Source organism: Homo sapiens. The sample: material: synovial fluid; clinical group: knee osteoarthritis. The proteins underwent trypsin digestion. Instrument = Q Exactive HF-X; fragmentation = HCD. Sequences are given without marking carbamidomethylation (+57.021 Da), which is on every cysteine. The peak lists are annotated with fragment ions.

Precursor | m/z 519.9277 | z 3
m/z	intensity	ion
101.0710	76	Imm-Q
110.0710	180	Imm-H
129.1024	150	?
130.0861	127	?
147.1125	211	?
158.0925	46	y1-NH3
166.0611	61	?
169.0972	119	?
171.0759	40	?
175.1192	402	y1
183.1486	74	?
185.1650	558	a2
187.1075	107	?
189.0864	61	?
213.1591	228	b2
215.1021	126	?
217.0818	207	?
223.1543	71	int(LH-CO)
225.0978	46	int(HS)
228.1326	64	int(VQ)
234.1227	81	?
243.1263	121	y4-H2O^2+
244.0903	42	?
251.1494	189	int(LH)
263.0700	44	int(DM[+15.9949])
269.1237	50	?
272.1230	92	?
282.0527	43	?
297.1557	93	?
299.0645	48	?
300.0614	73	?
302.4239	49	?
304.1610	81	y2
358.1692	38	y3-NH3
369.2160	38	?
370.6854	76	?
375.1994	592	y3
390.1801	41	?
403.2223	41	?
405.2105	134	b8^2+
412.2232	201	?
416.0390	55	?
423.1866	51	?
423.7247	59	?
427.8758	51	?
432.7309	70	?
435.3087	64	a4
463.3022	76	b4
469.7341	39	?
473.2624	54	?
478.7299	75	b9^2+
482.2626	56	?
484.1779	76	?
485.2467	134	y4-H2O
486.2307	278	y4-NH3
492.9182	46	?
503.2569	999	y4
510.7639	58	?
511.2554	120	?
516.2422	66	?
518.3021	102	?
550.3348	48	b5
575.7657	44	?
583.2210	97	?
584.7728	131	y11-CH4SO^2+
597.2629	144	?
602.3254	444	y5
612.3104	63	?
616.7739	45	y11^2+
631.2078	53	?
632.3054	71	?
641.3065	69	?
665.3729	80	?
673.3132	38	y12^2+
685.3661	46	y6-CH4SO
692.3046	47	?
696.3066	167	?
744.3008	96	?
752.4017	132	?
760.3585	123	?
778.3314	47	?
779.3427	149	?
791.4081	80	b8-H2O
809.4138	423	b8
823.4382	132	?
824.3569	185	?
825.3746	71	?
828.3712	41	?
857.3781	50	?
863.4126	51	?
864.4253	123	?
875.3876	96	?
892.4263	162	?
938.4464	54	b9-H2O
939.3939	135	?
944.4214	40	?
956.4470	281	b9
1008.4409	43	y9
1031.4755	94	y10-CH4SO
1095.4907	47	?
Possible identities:
* VILHSGSDM[+15.9949]VQAER: 99%
Calculated monoisotopic mass: 1556.7617 Da
Error: -0.3 ppm
Matched intensity: 52%
Bond coverage: 10 of 13
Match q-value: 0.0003
Protein's organism: Homo sapiens
Peptide ends: one end was not made by the enzyme